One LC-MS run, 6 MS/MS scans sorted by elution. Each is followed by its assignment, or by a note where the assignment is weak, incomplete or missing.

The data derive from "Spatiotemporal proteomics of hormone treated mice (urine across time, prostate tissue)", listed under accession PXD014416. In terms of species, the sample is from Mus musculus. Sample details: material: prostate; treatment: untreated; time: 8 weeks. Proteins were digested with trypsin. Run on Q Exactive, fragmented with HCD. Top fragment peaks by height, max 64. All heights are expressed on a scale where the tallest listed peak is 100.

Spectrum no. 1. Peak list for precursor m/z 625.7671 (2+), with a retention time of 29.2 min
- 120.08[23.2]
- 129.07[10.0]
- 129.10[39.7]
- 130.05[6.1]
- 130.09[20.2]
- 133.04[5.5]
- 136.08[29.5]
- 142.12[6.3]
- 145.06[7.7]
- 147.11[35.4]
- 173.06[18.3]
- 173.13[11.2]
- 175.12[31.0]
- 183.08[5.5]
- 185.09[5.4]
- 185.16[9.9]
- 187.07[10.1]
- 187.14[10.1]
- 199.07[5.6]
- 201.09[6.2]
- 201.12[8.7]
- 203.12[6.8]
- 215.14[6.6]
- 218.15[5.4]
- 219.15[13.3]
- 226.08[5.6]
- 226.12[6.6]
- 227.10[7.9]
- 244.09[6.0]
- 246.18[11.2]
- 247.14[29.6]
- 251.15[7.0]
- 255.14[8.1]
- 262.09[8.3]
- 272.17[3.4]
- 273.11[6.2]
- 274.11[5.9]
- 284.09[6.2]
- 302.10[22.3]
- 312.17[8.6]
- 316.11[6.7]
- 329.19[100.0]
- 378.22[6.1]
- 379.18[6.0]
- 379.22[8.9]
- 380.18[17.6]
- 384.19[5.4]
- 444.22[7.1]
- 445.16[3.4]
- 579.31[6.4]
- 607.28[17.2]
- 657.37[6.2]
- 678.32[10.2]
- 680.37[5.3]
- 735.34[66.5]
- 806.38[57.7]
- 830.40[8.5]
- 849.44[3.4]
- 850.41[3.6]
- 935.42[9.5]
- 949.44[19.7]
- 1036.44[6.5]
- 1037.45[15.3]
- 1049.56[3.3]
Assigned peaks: -
Proposed peptide: no confident match

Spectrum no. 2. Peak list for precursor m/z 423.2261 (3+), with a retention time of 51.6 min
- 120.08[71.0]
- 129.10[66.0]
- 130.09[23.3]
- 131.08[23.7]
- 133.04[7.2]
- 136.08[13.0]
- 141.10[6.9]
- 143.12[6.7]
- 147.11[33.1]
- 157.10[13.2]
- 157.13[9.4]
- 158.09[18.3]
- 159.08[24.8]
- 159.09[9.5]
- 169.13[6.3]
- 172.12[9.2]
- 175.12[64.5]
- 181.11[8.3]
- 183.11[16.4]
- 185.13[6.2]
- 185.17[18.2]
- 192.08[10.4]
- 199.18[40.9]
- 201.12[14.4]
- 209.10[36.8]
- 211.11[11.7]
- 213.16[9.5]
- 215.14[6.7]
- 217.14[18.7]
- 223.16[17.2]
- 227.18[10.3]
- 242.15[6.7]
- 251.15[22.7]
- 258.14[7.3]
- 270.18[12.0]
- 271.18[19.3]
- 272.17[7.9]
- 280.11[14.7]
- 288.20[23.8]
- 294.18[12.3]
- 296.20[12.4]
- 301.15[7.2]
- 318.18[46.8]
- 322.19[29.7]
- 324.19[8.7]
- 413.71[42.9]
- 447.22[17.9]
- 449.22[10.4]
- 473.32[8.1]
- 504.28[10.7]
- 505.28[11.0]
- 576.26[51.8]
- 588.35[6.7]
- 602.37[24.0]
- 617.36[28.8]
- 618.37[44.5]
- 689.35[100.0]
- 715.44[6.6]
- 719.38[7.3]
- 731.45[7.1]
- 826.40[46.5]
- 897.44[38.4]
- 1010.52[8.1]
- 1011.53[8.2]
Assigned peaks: y1 at 175.12, y2 at 318.18, y3 at 447.22, y4 at 576.26, y5 at 689.35, y6 at 826.40, y6(2+) at 413.71, y7 at 897.44, y7(2+) at 449.22, y8 at 1010.52, b2 at 159.08, b3 at 258.14, y1-NH3 at 158.09, y2-NH3 at 301.15, a2 at 131.08, internal GVL at 270.18, internal LAH at 322.19, y8 iso1 at 1011.53
Proposed peptide: TGVLAHLEEE(+14.02)R
Posterior probability: 90%

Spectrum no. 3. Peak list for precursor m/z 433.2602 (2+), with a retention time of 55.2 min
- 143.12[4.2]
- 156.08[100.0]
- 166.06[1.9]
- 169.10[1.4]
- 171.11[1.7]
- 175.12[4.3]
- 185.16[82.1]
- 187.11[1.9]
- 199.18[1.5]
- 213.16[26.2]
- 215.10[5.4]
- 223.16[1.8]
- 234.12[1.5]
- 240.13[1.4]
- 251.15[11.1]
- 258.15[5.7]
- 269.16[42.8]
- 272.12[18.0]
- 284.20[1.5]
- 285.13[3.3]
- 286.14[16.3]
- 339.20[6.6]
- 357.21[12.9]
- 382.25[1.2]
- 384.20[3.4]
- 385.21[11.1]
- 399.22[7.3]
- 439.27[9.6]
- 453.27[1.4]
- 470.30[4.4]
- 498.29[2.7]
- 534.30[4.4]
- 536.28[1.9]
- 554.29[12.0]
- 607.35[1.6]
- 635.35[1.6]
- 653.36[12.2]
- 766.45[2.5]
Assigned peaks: y1 at 156.08, y2 at 269.16, y3 at 382.25, y4 at 439.27, y5 at 554.29, y6 at 653.36, y7 at 766.45, b2 at 213.16, y2-H2O at 251.15, y5-H2O at 536.28, y6-H2O at 635.35, a2 at 185.16, internal GI-CO at 143.12, internal GI at 171.11, internal VD-CO at 187.11, internal VD at 215.10, internal VDG at 272.12, internal GIL at 284.20, internal DGI at 286.14, internal LVDG at 385.21, internal DGIL at 399.22
Proposed peptide: VLVDGILH
Posterior probability: 99%

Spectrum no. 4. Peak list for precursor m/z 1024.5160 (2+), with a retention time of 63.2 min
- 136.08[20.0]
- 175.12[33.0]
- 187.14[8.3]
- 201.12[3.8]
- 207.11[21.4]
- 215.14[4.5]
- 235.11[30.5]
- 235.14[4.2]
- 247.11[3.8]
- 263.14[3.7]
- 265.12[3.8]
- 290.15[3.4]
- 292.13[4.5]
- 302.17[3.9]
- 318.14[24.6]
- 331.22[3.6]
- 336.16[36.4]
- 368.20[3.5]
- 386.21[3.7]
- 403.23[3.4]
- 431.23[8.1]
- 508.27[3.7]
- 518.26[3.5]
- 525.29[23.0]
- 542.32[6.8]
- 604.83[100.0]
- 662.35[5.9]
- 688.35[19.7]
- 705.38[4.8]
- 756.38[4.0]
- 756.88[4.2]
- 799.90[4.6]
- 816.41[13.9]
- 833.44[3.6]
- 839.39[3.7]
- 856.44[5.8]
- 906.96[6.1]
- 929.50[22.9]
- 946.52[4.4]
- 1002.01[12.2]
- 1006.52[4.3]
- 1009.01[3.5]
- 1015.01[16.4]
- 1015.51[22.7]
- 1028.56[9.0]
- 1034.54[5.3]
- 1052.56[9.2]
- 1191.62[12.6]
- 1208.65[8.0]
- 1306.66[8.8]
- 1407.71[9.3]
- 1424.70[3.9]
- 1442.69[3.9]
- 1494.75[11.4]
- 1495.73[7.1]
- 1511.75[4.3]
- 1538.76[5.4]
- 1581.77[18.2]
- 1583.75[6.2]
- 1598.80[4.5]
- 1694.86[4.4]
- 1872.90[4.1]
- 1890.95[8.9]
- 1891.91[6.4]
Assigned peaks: y1 at 175.12, y2 at 331.22, y4 at 542.32, y5 at 705.38, y6 at 833.44, y7 at 946.52, y9 at 1208.65, y9(2+) at 604.83, y10(2+) at 662.35, y12 at 1511.75, y12(2+) at 756.38, y13 at 1598.80, y13(2+) at 799.90, y14(2+) at 856.44, y15(2+) at 906.96, b2 at 235.11, b3 at 336.16, b8 at 839.39, b16 at 1872.90, y4-NH3 at 525.29, y5-NH3 at 688.35, y6-NH3 at 816.41, y7-NH3 at 929.50, y8-NH3 at 1028.56, y9-NH3 at 1191.62, y10-NH3 at 1306.66, y11-NH3 at 1407.71, y12-NH3 at 1494.75, y13-NH3 at 1581.77, y14-NH3 at 1694.86, b3-H2O at 318.14, b4-H2O at 431.23, b5-H2O at 518.26, a2 at 207.11, parent-H2O(2+) at 1015.01, parent-NH3(2+) at 1015.51, internal TL-CO at 187.14, internal LS at 201.12, internal TL at 215.14, internal YV-CO at 235.14, internal YT-H2O at 247.11, internal YV at 263.14, internal YT at 265.12, internal QY at 292.13, internal TLS at 302.17, internal PNR at 368.20, imm(Y) at 136.08, y12(2+) iso1 at 756.88
Proposed peptide: AYTLSSTDYVLQYPNRR with an M+1 precursor
Posterior probability: 99%

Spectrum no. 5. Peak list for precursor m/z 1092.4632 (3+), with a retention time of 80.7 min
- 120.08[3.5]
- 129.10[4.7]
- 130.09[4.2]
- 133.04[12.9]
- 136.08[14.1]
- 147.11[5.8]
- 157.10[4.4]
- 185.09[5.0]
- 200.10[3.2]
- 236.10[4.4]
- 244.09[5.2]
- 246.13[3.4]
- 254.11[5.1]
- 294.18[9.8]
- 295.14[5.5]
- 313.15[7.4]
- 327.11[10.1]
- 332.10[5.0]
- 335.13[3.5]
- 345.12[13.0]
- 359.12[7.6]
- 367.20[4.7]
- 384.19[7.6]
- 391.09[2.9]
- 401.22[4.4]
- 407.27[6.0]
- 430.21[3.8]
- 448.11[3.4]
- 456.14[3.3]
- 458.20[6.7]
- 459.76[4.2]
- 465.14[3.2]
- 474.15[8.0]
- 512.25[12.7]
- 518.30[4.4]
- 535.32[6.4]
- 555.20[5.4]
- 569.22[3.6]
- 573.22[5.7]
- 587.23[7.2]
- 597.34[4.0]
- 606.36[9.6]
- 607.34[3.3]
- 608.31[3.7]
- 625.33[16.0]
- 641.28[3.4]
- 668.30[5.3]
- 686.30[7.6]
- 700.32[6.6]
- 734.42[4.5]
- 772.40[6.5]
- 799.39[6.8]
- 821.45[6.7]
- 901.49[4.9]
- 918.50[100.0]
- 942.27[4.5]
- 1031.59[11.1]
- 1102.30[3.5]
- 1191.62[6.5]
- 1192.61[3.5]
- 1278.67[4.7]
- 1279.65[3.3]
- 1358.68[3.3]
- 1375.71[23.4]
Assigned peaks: y1 at 147.11, y2 at 294.18, y3 at 407.27, y4 at 535.32, y5 at 606.36, y6 at 734.42, y7 at 821.45, y8 at 918.50, y8(2+) at 459.76, y9 at 1031.59, y10 at 1191.62, y12 at 1375.71, b5 at 573.22, b6 at 686.30, b7 at 799.39, y1-H2O at 129.10, y1-NH3 at 130.09, y4-NH3 at 518.30, y8-NH3 at 901.49, y12-NH3 at 1358.68, b5-H2O at 555.20, b6-H2O at 668.30, internal PS-CO at 157.10, internal PS at 185.09, internal QA at 200.10, internal DQ at 244.09, internal PSQ-H2O at 295.14, internal PSQ at 313.15, internal C(+57.02)PS-H2O at 327.11, internal GNC(+57.02) at 332.10, internal YGN at 335.13, internal C(+57.02)PS at 345.12, internal N(+0.98)DQ at 359.12, internal PSQA at 384.19, internal C(+57.02)DD at 391.09, internal C(+57.02)DDG at 448.11, internal PSC(+57.02)I at 458.20, internal N(+0.98)DQD at 474.15, internal PSQAQ at 512.25, internal PSQAQL at 625.33, imm(F) at 120.08, imm(C(cam)) at 133.04, imm(Y) at 136.08
Proposed peptide: VN(+0.98)DQDLLC(+57.02)DDGC(+57.02)YGNC(+57.02)PSC(+57.02)IPSQAQLFK
Posterior probability: 70%
Other contenders: VNDQ(+0.98)DLLC(+57.02)DDGC(+57.02)YGNC(+57.02)PSC(+57.02)IPSQAQLFK (25%)
Too few site-determining ions to place the modification firmly.

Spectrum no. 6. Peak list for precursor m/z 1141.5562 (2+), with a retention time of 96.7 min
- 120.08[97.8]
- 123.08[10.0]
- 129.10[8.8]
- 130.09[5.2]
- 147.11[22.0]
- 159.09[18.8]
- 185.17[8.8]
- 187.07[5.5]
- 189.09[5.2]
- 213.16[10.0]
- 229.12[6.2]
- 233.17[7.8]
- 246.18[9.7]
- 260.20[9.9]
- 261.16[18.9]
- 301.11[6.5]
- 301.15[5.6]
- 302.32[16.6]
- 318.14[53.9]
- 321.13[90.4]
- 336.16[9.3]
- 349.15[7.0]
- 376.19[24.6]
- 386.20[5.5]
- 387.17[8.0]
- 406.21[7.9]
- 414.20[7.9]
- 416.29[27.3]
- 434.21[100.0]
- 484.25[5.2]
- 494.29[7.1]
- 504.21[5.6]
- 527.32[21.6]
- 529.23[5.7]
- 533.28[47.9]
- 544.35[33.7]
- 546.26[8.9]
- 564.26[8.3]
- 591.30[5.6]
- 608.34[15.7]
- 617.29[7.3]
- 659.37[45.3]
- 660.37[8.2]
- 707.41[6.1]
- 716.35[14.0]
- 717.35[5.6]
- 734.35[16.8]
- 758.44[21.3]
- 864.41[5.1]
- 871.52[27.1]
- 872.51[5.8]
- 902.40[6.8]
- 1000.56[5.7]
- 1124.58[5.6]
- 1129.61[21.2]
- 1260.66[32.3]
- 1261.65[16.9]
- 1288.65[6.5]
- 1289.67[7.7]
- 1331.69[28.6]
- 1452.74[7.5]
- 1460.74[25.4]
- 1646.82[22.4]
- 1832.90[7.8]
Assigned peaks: y1 at 147.11, y2 at 246.18, y4 at 416.29, y5 at 544.35, y6 at 659.37, y7 at 758.44, y8 at 871.52, y9 at 1000.56, y10 at 1129.61, y11 at 1260.66, y12 at 1331.69, y13 at 1460.74, y14 at 1646.82, y16 at 1832.90, b2 at 189.09, b3 at 336.16, b5 at 564.26, y1-H2O at 129.10, y1-NH3 at 130.09, y5-NH3 at 527.32, b3-H2O at 318.14, b5-H2O at 546.26, b6-H2O at 617.29, internal LV-CO at 185.17, internal DA at 187.07, internal LV at 213.16, internal LD at 229.12, internal FL-CO at 233.17, internal FL at 261.16, internal DQG at 301.11, internal FLD at 376.19, internal AWE at 387.17, internal DQGL at 414.20, imm(F) at 120.08, imm(W) at 159.09
Proposed peptide: STFLDAWEAMEELVDQGLVK with an M+1 precursor
Posterior probability: 99%